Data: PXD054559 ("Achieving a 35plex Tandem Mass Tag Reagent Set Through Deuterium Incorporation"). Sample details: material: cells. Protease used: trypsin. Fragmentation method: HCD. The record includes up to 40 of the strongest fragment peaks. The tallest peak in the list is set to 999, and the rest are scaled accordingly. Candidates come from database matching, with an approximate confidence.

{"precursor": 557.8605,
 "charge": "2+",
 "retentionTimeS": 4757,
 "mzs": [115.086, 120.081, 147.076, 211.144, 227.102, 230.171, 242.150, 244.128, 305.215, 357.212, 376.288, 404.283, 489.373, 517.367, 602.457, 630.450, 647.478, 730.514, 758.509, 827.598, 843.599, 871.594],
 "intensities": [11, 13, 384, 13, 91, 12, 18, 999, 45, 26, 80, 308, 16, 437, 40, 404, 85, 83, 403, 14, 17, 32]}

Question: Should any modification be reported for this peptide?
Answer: Yes; a TMTpro tag on the N-terminus.

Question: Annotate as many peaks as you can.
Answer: 147.076 y1, 244.128 y2, 357.212 y3, 404.283 b1, 517.367 b2, 630.450 b3, 758.509 b4, 871.594 b5, 227.102 y2-17, 376.288 a1, 489.373 a2, 602.457 a3, 730.514 a4, 843.599 a5, 211.144 internal LP, 242.150 internal LQ, 305.215 whole tag

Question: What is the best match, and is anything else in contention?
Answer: [+304.2071]-VLLQLPQ
Chance of being right: 99%
Other possibilities: -

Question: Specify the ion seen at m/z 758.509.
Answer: The peak at m/z 758.509 comes from b4, that is, the first 4 residues (VLLQ), charge 1+.

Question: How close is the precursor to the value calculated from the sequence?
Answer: That is an error of -1.6 ppm, since the calculated m/z is 557.8614.

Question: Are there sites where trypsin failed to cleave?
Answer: Zero missed sites.